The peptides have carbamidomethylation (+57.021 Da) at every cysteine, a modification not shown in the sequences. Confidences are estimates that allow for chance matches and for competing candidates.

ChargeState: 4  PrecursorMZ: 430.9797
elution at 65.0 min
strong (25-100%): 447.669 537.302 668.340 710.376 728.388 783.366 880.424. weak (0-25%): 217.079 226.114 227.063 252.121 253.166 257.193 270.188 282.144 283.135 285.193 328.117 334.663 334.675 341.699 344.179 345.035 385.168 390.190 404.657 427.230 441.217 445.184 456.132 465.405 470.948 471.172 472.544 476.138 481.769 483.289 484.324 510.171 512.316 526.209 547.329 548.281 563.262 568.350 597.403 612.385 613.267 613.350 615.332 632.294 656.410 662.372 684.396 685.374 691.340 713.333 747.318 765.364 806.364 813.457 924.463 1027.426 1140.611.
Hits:
- IRLETDIPDMFDKK: 99%
Formula: C76H125N19O24S
Mass error: +1.8 ppm
Bond coverage: 7 of 13
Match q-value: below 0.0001
Peak assignments:
m/z 253.166: b2-NH3
m/z 270.188: b2
m/z 334.675: y5^2
m/z 344.179: int(LET)
m/z 484.324: a4
m/z 512.316: b4
m/z 537.302: y4
m/z 668.340: y5
m/z 710.376: b6-H2O
m/z 728.388: b6
m/z 765.364: y6-H2O
m/z 783.366: y6
m/z 880.424: y7

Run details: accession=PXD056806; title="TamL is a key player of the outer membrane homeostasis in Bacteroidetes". Sample species: Flavobacterium johnsoniae. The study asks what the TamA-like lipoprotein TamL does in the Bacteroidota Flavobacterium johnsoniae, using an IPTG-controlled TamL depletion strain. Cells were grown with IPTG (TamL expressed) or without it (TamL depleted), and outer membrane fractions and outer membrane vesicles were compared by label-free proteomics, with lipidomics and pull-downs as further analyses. The sample: medium: CYE medium. For digestion, trypsin was used. Spectra from timsTOF Pro.